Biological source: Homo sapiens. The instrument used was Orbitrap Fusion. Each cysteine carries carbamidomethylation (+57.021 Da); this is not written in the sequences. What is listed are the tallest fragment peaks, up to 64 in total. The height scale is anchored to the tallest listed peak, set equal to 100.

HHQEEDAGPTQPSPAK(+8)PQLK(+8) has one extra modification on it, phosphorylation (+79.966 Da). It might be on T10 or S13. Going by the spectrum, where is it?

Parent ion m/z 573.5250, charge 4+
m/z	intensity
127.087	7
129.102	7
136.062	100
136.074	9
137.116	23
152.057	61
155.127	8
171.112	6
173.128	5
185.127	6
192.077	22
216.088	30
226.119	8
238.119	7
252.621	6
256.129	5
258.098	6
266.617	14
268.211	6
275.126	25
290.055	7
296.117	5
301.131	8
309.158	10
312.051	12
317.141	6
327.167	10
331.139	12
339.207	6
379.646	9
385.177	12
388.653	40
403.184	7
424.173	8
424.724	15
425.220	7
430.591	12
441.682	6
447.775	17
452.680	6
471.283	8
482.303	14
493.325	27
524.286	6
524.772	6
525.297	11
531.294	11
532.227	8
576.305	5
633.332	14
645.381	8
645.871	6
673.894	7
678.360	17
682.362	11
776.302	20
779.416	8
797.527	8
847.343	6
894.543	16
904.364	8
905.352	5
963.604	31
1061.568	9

There is a fit between y9^2 at 531.294 and y9 at 1061.568 and S13, and none between y9^2 at 531.294 and y9 at 1061.568 and T10. The modified site is S13, giving HHQEEDAGPTQPS(ph)PAK(+8)PQLK(+8).

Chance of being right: 99%
What each peak is: y1-18 137.12 | y1 155.13 | int(AGP) 226.12 | int(GPT-18) 238.12 | int(GPT) 256.13 | b4-17^2 258.10 | b4^2 266.62 | y2 268.21 | b2 275.13 | int(PTQ-18) 309.16 | int(PTQ) 327.17 | b5^2 331.14 | int(PQL) 339.21 | b6-18^2 379.65 | b3-18 385.18 | b6^2 388.65 | b3 403.18 | b7^2 424.17 | b8^2 452.68 | y9-98^2 482.30 | y4 493.33 | y9^2 531.29 | b4 532.23 | y12-98^2 645.38 | y13-98^2 673.89 | b6 776.30 | y7 797.53 | b7 847.34 | b8 904.36 | b8 iso1 905.35 | y9-98 963.60 | y9 1061.57